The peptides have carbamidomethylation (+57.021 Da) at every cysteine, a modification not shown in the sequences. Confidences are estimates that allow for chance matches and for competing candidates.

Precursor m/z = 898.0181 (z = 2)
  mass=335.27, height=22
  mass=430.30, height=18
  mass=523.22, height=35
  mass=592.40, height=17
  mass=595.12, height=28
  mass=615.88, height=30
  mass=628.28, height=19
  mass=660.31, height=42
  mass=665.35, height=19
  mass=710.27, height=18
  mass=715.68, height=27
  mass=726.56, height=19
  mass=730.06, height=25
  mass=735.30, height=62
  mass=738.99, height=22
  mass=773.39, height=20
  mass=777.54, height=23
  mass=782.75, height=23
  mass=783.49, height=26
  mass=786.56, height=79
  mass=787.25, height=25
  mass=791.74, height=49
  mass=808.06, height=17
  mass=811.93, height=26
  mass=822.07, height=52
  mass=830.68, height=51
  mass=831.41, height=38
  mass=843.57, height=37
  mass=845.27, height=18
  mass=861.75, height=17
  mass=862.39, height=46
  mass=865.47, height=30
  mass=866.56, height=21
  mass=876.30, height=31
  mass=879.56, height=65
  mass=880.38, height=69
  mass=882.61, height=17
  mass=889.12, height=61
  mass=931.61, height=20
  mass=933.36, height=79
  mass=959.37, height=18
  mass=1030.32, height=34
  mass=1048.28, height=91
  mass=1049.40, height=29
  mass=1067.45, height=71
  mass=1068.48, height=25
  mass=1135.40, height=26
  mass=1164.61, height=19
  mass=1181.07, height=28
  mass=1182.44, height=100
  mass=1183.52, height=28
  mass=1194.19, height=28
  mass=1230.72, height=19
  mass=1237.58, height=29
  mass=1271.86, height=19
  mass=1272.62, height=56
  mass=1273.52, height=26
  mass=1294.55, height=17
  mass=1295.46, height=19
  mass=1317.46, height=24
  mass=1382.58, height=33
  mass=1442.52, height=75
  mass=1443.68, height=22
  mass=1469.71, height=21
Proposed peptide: TAKEQGIHSLEVLITR
Match probability: 0.90
Mods: none
Calculated mass: 1793.9999 Da
Precursor mass error: +12.1 ppm
Explained intensity: 14%
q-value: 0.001
Measured neutral mass: 1794.022 Da
Assignments: 430.30 [b4] | 710.27 [b7-H2O] | 811.93 [y14++] | 843.57 [y7] | 865.47 [b8] | 889.12 [parent-H2O++] | 1067.45 [y9] | 1068.48 [y9 isotope] | 1237.58 [y11]

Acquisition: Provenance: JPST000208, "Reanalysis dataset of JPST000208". This sample is of Homo sapiens origin. The sample: material: cultured cells; health: colorectal cancer; mixed cell lines: SW480 (non-metastatic) and SW620 (metastatic). The peptides come from proteins digested with trypsin. MS/MS acquired on LTQ Orbitrap Velos. Low-resolution MS/MS; allow 0.5 m/z on fragment masses.